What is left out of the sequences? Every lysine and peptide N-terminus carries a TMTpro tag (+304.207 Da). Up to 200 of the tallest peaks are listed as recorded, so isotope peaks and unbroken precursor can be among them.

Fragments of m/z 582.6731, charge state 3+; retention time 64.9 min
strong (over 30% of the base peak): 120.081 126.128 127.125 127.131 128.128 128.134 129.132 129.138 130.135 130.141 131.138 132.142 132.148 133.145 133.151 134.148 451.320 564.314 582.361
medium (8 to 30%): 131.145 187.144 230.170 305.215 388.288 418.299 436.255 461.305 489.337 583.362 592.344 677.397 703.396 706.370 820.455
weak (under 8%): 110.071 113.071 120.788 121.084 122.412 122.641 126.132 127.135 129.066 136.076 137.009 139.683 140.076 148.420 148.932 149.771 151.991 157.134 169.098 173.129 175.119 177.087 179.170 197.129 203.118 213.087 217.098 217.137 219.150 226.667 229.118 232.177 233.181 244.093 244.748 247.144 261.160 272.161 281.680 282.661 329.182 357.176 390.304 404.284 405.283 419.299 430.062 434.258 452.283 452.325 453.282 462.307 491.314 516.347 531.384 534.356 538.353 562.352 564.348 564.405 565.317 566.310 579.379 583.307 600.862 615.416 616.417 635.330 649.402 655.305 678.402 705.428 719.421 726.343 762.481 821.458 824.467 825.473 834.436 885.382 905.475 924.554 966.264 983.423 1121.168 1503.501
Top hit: IACLDFSLQK
Conf.: 99%
Mods: only the fixed ones
Chemical formula: C67[13C]14H134N14[15N]4O21S
Backbone bonds with an ion: 7 of 9
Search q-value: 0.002
Protein: T-complex protein 1 subunit alpha (TCP1, P17987)
Position in protein: 234-243
Matched peaks:
mz,ion
451.320,y1
579.379,y2
418.299,b1
489.337,b2
592.344,b3
705.428,b4
820.455,b5
562.352,y2-NH3
281.680,y2-NH3++
390.304,a1
564.348,a3
329.182,internal SLQ
120.081,imm F
305.215,cleaved tag
126.128,tag reporter
126.132,tag reporter
127.125,tag reporter
127.131,tag reporter
127.135,tag reporter
128.128,tag reporter
128.134,tag reporter
129.132,tag reporter
129.138,tag reporter
130.135,tag reporter
130.141,tag reporter
131.138,tag reporter
131.145,tag reporter
132.142,tag reporter
132.148,tag reporter
133.145,tag reporter
133.151,tag reporter
134.148,tag reporter
121.084,imm F isotope
419.299,b1 isotope
452.325,y1 isotope
821.458,b5 isotope

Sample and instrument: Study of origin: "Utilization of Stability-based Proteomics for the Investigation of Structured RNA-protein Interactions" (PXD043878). Material from Homo sapiens was analysed. Sample details: strain: LNCaP; material: nuclear lysate. Peptides were produced with trypsin as the protease. For these measurements the instrument was Orbitrap Exploris 480 and fragmentation was done by HCD.